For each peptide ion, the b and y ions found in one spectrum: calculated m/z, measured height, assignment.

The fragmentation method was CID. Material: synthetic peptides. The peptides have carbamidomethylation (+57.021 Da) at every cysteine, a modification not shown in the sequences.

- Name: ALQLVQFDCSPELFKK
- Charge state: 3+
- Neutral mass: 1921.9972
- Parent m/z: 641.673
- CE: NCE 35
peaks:
mz:1008.518 int:1.0 y8
mz:869.945 int:100.0 y14(2+)
mz:805.916 int:79.0 y13(2+)
mz:749.374 int:51.0 y12(2+)
mz:699.840 int:19.0 y11(2+)
mz:635.810 int:1.0 y10(2+)
mz:562.276 int:3.0 y9(2+)
mz:525.340 int:6.0 b5
mz:504.763 int:3.0 y8(2+)
mz:426.271 int:6.0 b4
mz:313.187 int:9.0 b3
mz:185.128 int:1.0 b2
END

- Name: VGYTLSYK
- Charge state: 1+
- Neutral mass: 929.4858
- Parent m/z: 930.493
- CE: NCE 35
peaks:
mz:831.425 int:24.0 y7
mz:784.388 int:32.0 b7
mz:774.403 int:42.0 y6
mz:621.324 int:20.0 b6
mz:611.340 int:60.0 y5
mz:534.292 int:18.0 b5
mz:510.292 int:55.0 y4
mz:421.208 int:11.0 b4
mz:397.208 int:100.0 y3
mz:320.160 int:7.0 b3
mz:310.176 int:15.0 y2
END

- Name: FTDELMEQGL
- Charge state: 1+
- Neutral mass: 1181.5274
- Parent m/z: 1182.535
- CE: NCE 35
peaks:
mz:1051.440 int:51.0 b9
mz:1035.466 int:2.0 y9
mz:994.419 int:100.0 b8
mz:934.419 int:4.0 y8
mz:866.360 int:45.0 b7
mz:819.392 int:4.0 y7
mz:737.317 int:31.0 b6
mz:690.349 int:8.0 y6
mz:606.277 int:12.0 b5
mz:577.265 int:9.0 y5
mz:493.193 int:3.0 b4
mz:446.225 int:3.0 y4
END

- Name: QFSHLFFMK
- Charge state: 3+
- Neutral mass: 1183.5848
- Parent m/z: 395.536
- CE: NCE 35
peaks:
mz:572.290 int:37.5 y4
mz:528.770 int:12.5 y8(2+)
mz:455.236 int:75.0 y7(2+)
mz:425.222 int:100.0 y3
mz:411.720 int:25.0 y6(2+)
mz:343.191 int:37.5 y5(2+)
END

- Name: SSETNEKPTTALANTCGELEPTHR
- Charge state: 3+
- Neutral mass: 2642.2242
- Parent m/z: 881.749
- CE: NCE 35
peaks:
mz:1545.739 int:4.0 b15
mz:1497.711 int:2.0 y13
mz:1444.691 int:9.0 b14
mz:1384.627 int:10.0 y12
mz:1330.649 int:22.0 b13
mz:1313.590 int:25.0 y11
mz:1259.611 int:20.0 b12
mz:1235.087 int:16.0 y22(2+)
mz:1199.547 int:21.0 y10
mz:1170.566 int:9.0 y21(2+)
mz:1166.534 int:3.0 b22(2+)
mz:1146.527 int:15.0 b11
mz:1120.042 int:10.0 y20(2+)
mz:1116.010 int:1.0 b21(2+)
mz:1098.500 int:43.0 y9
mz:1075.490 int:6.0 b10
mz:1067.484 int:13.0 b20(2+)
mz:1063.021 int:12.0 y19(2+)
mz:1002.963 int:6.0 b19(2+)
mz:998.499 int:32.0 y18(2+)
mz:974.443 int:4.0 b9
mz:946.421 int:8.0 b18(2+)
mz:938.469 int:54.0 y8
mz:934.452 int:49.0 y17(2+)
mz:873.395 int:2.0 b8
mz:853.388 int:8.0 b16(2+)
mz:835.402 int:5.0 y15(2+)
mz:784.878 int:2.0 y14(2+)
mz:776.342 int:8.0 b7
mz:773.373 int:22.0 b15(2+)
mz:752.405 int:43.0 y6
mz:749.359 int:7.0 y13(2+)
mz:722.849 int:2.0 b14(2+)
mz:692.817 int:11.0 y12(2+)
mz:665.828 int:5.0 b13(2+)
mz:657.299 int:17.0 y11(2+)
mz:648.247 int:24.0 b6
mz:639.321 int:37.0 y5
mz:630.309 int:9.0 b12(2+)
mz:600.277 int:12.0 y10(2+)
mz:573.767 int:4.0 b11(2+)
mz:549.753 int:7.0 y9(2+)
mz:538.249 int:2.0 b10(2+)
mz:519.205 int:2.0 b5
mz:510.278 int:100.0 y4
mz:469.738 int:4.0 y8(2+)
mz:413.226 int:2.0 y3
mz:405.162 int:2.0 b4
mz:312.178 int:2.0 y2
mz:304.114 int:1.0 b3
END

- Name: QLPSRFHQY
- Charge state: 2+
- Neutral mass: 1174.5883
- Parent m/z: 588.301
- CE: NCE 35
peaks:
mz:1047.537 int:2.0 y8
mz:994.522 int:4.0 b8
mz:934.453 int:86.0 y7
mz:866.463 int:34.0 b7
mz:837.400 int:3.0 y6
mz:750.368 int:3.0 y5
mz:729.404 int:6.0 b6
mz:594.267 int:2.0 y4
mz:582.336 int:6.0 b5
mz:524.272 int:16.0 y8(2+)
mz:497.764 int:100.0 b8(2+)
mz:467.730 int:75.0 y7(2+)
mz:447.199 int:5.0 y3
mz:433.735 int:8.0 b7(2+)
mz:426.235 int:2.0 b4
mz:419.204 int:1.0 y6(2+)
mz:375.688 int:1.0 y5(2+)
mz:339.203 int:1.0 b3
mz:310.140 int:11.0 y2
mz:291.672 int:17.0 b5(2+)
mz:242.150 int:13.0 b2
mz:182.081 int:3.0 y1
END

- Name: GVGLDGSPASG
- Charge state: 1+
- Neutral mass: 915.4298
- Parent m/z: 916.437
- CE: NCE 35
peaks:
mz:841.405 int:77.6 b10
mz:760.347 int:82.8 y9
mz:754.373 int:67.2 b9
mz:703.326 int:12.1 y8
mz:683.336 int:10.3 b8
mz:590.242 int:20.7 y7
mz:586.283 int:100.0 b7
mz:499.251 int:12.1 b6
mz:475.215 int:25.9 y6
mz:442.230 int:10.3 b5
mz:418.193 int:12.1 y5
mz:331.161 int:55.2 y4
mz:327.203 int:1.7 b4
END

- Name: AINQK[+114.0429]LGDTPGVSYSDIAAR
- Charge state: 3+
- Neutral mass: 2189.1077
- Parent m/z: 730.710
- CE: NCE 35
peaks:
mz:1308.691 int:1.0 b12
mz:1135.574 int:8.0 y11
mz:1055.548 int:26.0 b9
mz:1038.521 int:11.0 y10
mz:1008.505 int:5.0 b19(2+)
mz:1003.500 int:23.0 y18(2+)
mz:981.500 int:6.0 y9
mz:972.987 int:7.0 b18(2+)
mz:954.500 int:10.0 b8
mz:946.479 int:5.0 y17(2+)
mz:937.468 int:7.0 b17(2+)
mz:882.432 int:66.0 y8
mz:880.926 int:4.0 b16(2+)
mz:839.473 int:8.0 b7
mz:823.413 int:7.0 b15(2+)
mz:795.400 int:24.0 y7
mz:782.452 int:16.0 b6
mz:779.897 int:14.0 b14(2+)
mz:761.381 int:30.0 y15(2+)
mz:704.839 int:21.0 y14(2+)
mz:698.365 int:41.0 b13(2+)
mz:676.328 int:5.0 y13(2+)
mz:669.368 int:28.0 b5
mz:654.849 int:38.0 b12(2+)
mz:632.336 int:25.0 y6
mz:618.815 int:18.0 y12(2+)
mz:605.315 int:7.0 b11(2+)
mz:576.804 int:3.0 b10(2+)
mz:568.291 int:100.0 y11(2+)
mz:545.304 int:11.0 y5
mz:528.278 int:16.0 b9(2+)
mz:519.764 int:5.0 y10(2+)
mz:491.254 int:3.0 y9(2+)
mz:477.754 int:1.0 b8(2+)
mz:430.277 int:5.0 y4
mz:427.230 int:6.0 b4
mz:398.203 int:5.0 y7(2+)
mz:391.730 int:2.0 b6(2+)
mz:317.193 int:4.0 y3
mz:299.171 int:3.0 b3
mz:246.156 int:3.0 y2
END

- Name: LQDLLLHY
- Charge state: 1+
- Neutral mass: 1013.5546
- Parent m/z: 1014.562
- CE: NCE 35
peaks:
mz:901.478 int:1.0 y7
mz:833.488 int:100.0 b7
mz:773.419 int:8.0 y6
mz:696.429 int:11.0 b6
mz:658.392 int:9.0 y5
mz:583.345 int:9.0 b5
mz:545.308 int:4.0 y4
mz:470.261 int:5.0 b4
mz:432.224 int:11.0 y3
mz:357.177 int:4.0 b3
mz:319.140 int:12.0 y2
END

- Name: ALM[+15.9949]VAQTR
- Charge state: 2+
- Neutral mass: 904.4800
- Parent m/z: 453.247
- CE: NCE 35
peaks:
mz:731.376 int:3.0 b7
mz:721.366 int:46.0 y6
mz:630.328 int:7.0 b6
mz:574.331 int:63.0 y5
mz:502.269 int:15.0 b5
mz:475.262 int:43.0 y4
mz:431.232 int:20.0 b4
mz:417.729 int:11.0 y7(2+)
mz:404.225 int:22.0 y3
mz:361.187 int:100.0 y6(2+)
mz:332.164 int:28.0 b3
mz:276.167 int:13.0 y2
mz:185.128 int:10.0 b2
mz:175.119 int:3.0 y1
END

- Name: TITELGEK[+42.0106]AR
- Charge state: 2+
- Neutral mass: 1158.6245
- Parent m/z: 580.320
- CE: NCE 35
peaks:
mz:985.520 int:14.0 b9
mz:945.500 int:80.0 y8
mz:914.483 int:11.0 b8
mz:844.452 int:15.0 y7
mz:744.377 int:6.0 b7
mz:715.410 int:31.0 y6
mz:615.335 int:5.0 b6
mz:602.326 int:100.0 y5
mz:558.313 int:29.0 b5
mz:545.304 int:18.0 y4
mz:529.796 int:8.0 y9(2+)
mz:473.254 int:54.0 y8(2+)
mz:445.229 int:12.0 b4
mz:416.262 int:16.0 y3
mz:358.208 int:2.0 y6(2+)
mz:316.187 int:6.0 b3
mz:246.156 int:10.0 y2
mz:215.139 int:13.0 b2
mz:175.119 int:3.0 y1
END